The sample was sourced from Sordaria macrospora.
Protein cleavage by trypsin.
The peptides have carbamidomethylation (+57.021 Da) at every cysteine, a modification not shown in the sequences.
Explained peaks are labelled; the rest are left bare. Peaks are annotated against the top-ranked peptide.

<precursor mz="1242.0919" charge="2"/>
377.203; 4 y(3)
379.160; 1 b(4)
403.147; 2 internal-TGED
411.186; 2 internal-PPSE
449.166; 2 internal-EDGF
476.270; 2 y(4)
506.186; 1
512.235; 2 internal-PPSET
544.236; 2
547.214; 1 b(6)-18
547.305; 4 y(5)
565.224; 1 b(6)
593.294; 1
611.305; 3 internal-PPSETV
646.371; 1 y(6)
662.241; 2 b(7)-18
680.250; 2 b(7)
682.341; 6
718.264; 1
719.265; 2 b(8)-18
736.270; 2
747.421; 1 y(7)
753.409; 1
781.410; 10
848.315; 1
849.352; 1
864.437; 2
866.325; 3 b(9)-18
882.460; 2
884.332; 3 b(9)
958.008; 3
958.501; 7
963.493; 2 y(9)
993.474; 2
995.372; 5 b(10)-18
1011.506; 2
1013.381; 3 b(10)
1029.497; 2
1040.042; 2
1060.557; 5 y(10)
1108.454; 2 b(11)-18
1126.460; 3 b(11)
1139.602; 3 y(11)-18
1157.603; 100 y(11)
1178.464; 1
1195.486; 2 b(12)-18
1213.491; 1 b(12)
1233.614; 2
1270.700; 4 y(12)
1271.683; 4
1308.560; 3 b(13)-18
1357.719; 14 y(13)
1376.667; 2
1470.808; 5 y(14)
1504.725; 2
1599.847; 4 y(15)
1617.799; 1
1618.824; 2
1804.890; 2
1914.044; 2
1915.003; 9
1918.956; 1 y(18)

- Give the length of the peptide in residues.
  Residues: 24.

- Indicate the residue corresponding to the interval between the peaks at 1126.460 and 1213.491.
  gap=87.031; residue=serine (S); residue mass=87.032

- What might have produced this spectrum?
  GGYTGEDGFEISIPPSETVAVTEK
Probability correct: 0.99